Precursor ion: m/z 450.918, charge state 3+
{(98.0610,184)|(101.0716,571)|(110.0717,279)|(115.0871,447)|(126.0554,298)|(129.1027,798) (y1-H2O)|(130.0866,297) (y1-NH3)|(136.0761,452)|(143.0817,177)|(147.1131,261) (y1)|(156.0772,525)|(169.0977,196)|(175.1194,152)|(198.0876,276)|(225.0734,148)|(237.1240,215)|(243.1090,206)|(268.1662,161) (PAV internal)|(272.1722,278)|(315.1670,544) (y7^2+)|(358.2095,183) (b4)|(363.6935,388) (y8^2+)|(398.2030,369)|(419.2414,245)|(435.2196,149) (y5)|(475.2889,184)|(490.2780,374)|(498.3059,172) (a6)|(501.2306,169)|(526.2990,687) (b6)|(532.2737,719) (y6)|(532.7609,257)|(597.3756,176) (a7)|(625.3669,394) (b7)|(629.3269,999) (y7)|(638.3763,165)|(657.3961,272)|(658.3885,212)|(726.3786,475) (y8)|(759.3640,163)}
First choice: KTGAPAVPPPSGSGK - 99%
Modifications: none | Backbone bonds with an ion: 7 of 14 | Precursor neutral mass: 1349.732 Da

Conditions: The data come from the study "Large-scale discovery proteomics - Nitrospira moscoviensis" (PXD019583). This one is from Nitrospira moscoviensis. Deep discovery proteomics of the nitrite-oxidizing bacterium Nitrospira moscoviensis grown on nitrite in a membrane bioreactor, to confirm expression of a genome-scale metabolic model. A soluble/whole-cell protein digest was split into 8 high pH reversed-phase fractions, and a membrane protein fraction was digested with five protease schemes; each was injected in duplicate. The sample: strain: M-1; genome: NZ_CP011801.1; material: cells; medium: NOB mineral salts medium with nitrite; setting: membrane bioreactor, steady state; extract: membrane protein fraction (DDM solubilised). Enzyme: trypsin. Source instrument: Q Exactive.